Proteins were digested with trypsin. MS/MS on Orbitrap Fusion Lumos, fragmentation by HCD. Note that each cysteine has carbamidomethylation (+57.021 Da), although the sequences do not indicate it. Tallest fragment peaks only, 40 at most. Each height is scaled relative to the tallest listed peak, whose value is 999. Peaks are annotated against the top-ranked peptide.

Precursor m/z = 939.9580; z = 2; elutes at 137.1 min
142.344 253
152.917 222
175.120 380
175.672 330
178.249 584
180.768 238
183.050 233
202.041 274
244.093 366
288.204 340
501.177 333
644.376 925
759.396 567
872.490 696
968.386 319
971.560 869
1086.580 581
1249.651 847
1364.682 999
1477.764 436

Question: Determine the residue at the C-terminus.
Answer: R = arginine.

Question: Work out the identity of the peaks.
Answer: y1 175.120, y2 288.204, y6 644.376, y7 759.396, y8 872.490, y9 971.560, y10 1086.580, y11 1249.651, y12 1364.682, y13 1477.764, int NE 244.093

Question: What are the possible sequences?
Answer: ASNELDYDVLDGAVELR - high, 99%

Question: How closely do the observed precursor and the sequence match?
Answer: Since the calculated m/z is 939.9576, the error works out to +0.4 ppm.

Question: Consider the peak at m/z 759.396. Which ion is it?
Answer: m/z: 759.396 | Ion: y7 | Description: the last 7 residues (DGAVELR), charge 1+

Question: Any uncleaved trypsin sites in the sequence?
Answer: None present.